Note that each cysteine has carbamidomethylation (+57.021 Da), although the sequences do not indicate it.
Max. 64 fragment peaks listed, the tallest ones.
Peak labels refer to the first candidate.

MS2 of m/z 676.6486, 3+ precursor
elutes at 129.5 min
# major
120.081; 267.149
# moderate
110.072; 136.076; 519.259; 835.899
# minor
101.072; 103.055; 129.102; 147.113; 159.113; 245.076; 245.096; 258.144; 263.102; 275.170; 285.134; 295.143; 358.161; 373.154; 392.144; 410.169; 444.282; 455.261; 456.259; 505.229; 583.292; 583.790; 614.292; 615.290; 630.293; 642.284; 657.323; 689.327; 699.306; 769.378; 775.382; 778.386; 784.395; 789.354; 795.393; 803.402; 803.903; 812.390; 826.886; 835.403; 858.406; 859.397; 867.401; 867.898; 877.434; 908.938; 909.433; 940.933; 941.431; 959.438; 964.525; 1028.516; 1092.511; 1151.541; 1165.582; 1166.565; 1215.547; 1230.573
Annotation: 101.07 is Q immonium, 110.07 is H immonium, 120.08 is F immonium, 129.10 is y1-H2O, 147.11 is y1, 245.08 is internal-DE, 245.10 is internal-PM[+15.9949], 258.14 is y2-NH3, 263.10 is internal-FD, 267.15 is a2, 275.17 is y2, 285.13 is internal-FH, 295.14 is b2, 358.16 is internal-DEL, 373.15 is internal-QPM[+15.9949], 392.14 is internal-FDE, 410.17 is b3, 455.26 is y4-CH4SO, 505.23 is internal-FDEL, 519.26 is y4, 583.29 is y10-CH4SO(2+), 583.79 is y10-CH4SO(2+) 13C, 615.29 is y10(2+), 630.29 is y5-NH3, 775.38 is y6, 835.40 is y14-CH4SO(2+), 835.90 is y14-CH4SO(2+) 13C, 858.41 is y14-H2O(2+), 867.40 is y14(2+), 867.90 is y14(2+) 13C, 908.94 is y15-CH4SO(2+), 909.43 is y15-CH4SO(2+) 13C, 940.93 is y15(2+), 941.43 is y15(2+) 13C, 1028.52 is y9-CH4SO, 1092.51 is y9, 1165.58 is y10-CH4SO
Leading candidate: FFDELFHGIM[+15.9949]QQPM[+15.9949]QK (firm, 99%)
PTMs: oxidation on M10 and oxidation on M14 | Calculated mass: 2026.9281 Da | Error: -2.0 ppm | Explained intensity: 82% | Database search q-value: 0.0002 | Observed mass: 2026.924 Da | Order taken from the database: E4-F6, G8-M10, P13-M14

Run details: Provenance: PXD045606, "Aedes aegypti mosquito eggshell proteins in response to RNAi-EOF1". Sample origin: Aedes aegypti aegypti. Aedes aegypti females were injected with dsRNA against eggshell organizing factor 1 (EOF1) or a firefly luciferase control, then blood fed. Eggshells from mature follicles were isolated and their proteins compared by proteomics to find proteins changed by EOF1 knockdown. Sample conditions: material: eggshell from mature ovarian follicles; extract: 6 M guanidine hydrochloride extraction, gel band; time: 4 days after blood meal. Enzymatic digestion was performed using trypsin. Acquisition instrument: Q Exactive Plus.